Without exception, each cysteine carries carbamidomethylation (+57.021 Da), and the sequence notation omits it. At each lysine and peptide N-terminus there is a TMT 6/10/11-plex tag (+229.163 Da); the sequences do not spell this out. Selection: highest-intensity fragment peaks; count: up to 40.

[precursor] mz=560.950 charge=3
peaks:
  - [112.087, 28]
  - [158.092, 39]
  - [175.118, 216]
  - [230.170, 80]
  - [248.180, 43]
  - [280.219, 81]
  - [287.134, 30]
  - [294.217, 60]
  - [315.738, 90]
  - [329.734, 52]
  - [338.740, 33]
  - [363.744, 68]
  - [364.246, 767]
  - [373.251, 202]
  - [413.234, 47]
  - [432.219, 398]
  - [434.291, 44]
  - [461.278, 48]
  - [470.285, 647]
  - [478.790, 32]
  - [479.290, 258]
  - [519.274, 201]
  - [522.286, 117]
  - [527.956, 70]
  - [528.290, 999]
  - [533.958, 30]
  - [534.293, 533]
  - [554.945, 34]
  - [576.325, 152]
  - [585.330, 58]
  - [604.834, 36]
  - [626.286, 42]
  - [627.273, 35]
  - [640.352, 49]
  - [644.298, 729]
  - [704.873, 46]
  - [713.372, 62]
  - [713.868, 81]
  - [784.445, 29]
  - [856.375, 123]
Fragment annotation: y1 = 175.118, y4 = 432.219, y6 = 644.298, y8 = 856.375, b1++ = 294.217, b2++ = 329.734, b3++ = 413.234, b5++ = 519.274, y1-NH3 = 158.092, y2-NH3 = 287.134, y6-H2O = 626.286, y6-NH3 = 627.273, b3-H3PO4++ = 364.246, b5-H3PO4++ = 470.285, b7-H3PO4++ = 576.325, b8-H3PO4++ = 604.834, b9-H3PO4++ = 640.352, b10-H3PO4++ = 704.873, prec-H3PO4+++ = 528.290, prec-H2O+++ = 554.945, immonium R-NH3 = 112.087, whole tag = 230.170
What it could be:
1. KAS[Phospho]PDPDGAER (99%)
Modifications: phosphorylation on S3 | Elemental formula: C62[13C]8H116N17[15N]2O26P | Monoisotopic mass: 1679.8286 Da | From protein: Interferon regulatory factor 2-binding protein 1 (irf2bp1, Q1LV17) | Residues: 384-394 | Protein's organism: Danio rerio | Measured neutral mass: 1679.828 Da | Stretches of unproven order: P4-D5, P6-D7, G8-E10

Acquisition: The sample derives from Danio rerio. Sample details: material: liver; extract: IMAC phosphopeptide enrichment; tmt mix: wild type and elovl6 knockout livers. Enzymatic digestion was performed using trypsin. Precursors were fragmented using HCD; instrument: Q Exactive Plus.